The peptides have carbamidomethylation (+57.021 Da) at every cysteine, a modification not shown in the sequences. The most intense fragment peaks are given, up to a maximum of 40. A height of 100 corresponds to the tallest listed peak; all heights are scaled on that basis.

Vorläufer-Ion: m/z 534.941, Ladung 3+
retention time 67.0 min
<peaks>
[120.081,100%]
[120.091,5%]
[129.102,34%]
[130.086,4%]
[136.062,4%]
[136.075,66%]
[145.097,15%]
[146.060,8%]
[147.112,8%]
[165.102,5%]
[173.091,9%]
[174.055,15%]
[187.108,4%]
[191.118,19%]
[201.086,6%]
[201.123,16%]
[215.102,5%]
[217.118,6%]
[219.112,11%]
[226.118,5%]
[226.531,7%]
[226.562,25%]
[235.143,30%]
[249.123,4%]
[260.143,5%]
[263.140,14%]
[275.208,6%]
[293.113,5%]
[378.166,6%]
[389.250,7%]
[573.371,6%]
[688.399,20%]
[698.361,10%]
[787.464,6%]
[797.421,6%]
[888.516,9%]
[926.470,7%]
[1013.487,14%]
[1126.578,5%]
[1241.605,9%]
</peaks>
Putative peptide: VYVDISEVYEMKK, probability 0.99
Modified residues: none | Calculated monoisotopic mass: 1601.8011 Da | Explained intensity: 40% | Protein's organism: Fervidobacterium changbaicum | Precursor neutral mass: 1601.801 Da
Identified fragments:
129.10: y1-H2O
130.09: y1-NH3
136.08: Imm-Y
147.11: y1
235.14: a2
263.14: b2
275.21: y2
378.17: YVD internal
698.36: y5
797.42: y6
926.47: y7
1013.49: y8
1126.58: y9
1241.61: y10

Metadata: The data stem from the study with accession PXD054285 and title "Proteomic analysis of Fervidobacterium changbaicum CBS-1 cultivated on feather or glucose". Origin (species): Fervidobacterium changbaicum. Comparative shotgun proteomics of the thermophilic bacterium Fervidobacterium changbaicum CBS-1 grown anaerobically on chicken feather or glucose as sole carbon source. Cellular proteome and exoproteome were analysed to find enzymes involved in feather keratin degradation. Sample conditions: strain: CBS-1; genome: CP026721. The digestion used trypsin. Measured on Orbitrap Exploris 480.